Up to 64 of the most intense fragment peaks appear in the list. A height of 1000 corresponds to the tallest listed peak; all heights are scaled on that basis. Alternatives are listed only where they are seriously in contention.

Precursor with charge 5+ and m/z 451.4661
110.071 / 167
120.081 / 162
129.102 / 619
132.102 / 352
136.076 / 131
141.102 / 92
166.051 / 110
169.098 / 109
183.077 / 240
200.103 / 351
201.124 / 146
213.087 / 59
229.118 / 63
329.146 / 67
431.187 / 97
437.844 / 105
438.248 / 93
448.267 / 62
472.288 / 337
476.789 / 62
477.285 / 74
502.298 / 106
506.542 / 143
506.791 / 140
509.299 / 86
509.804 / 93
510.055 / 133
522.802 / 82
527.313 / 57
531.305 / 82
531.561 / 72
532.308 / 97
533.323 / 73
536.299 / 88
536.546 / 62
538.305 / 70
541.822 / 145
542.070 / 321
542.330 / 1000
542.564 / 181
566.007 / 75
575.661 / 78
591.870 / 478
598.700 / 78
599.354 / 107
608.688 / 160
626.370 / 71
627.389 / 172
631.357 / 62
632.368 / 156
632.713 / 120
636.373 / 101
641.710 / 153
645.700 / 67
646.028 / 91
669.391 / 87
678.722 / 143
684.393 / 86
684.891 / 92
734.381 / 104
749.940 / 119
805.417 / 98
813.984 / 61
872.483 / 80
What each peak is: y1 +L 132.102, y11^2 591.870, y12^2 +A 627.389, y15^2 +GST 749.940, y16^2 +K 813.984, b2 +AQ 200.103, b3 +E 329.146, b11^2 536.299, b2-NH3 183.077
Plausible peptides:
#1 AQEAVKKGSTAVGVRGRDIVVL [90%]
Molecular formula: C97H173N31O30 | Calculated monoisotopic mass: 2252.2965 Da | Precursor mass error: -1.0 ppm | Matched intensity: 21% | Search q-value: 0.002 | Taxon: Homo sapiens | Measured neutral mass: 2252.294 Da | Stretches of unproven order: A1-Q2, A4-K6, G8-T10, V12-V21

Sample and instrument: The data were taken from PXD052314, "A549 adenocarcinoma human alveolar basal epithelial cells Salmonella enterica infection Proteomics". Species listed for the study: Escherichia coli and Homo sapiens. The analysis was done without digesting the sample with a protease. For these measurements the instrument was Orbitrap Exploris 480 and fragmentation was done by HCD.